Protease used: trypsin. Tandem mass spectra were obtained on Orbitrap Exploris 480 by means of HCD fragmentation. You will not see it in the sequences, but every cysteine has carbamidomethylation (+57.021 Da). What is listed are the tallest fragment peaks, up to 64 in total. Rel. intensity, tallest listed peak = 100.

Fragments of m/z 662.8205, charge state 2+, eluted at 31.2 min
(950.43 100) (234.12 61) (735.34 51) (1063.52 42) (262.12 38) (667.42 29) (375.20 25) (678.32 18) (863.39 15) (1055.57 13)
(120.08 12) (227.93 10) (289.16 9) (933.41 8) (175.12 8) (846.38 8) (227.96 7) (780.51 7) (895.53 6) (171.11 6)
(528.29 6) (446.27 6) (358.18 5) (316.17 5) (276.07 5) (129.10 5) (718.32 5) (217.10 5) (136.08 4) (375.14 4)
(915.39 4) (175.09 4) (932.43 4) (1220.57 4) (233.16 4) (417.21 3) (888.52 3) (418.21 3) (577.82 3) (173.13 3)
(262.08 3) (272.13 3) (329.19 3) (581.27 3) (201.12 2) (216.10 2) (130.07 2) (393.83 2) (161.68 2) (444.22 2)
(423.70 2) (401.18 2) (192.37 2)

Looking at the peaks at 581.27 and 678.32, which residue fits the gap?
With a residue mass of 97.05, proline (P) matches the gap of 97.05.

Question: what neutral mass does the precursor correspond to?
Result 1323.626 Da; calc: (m/z − 1.00728) × 2.

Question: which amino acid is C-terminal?
That is arginine (R).

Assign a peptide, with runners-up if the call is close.
NFISQGPYENR
ID confidence: 0.99

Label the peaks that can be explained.
120.08 imm F | 136.08 imm Y | 173.13 IS-CO internal | 175.12 y1+ | 201.12 IS internal | 216.10 SQ internal | 234.12 a2+ | 262.12 b2+ | 272.13 y2-NH3+ | 289.16 y2+ | 358.18 b3-NH3+ | 375.20 b3+ | 401.18 y3-NH3+ | 418.21 y3+ | 581.27 y4+ | 678.32 y5+ | 718.32 y6-NH3+ | 735.34 y6+ | 846.38 y7-NH3+ | 863.39 y7+ | 932.43 y8-H2O+ | 933.41 y8-NH3+ | 950.43 y8+ | 1063.52 y9+
Probable co-eluting peptide: VAVCDIPPRGLK, charge 2, m/z 662.87; its peaks: 171.11 b2+ | 667.42 y6+ | 780.51 y7+ | 895.53 y8+ | 1055.57 y9+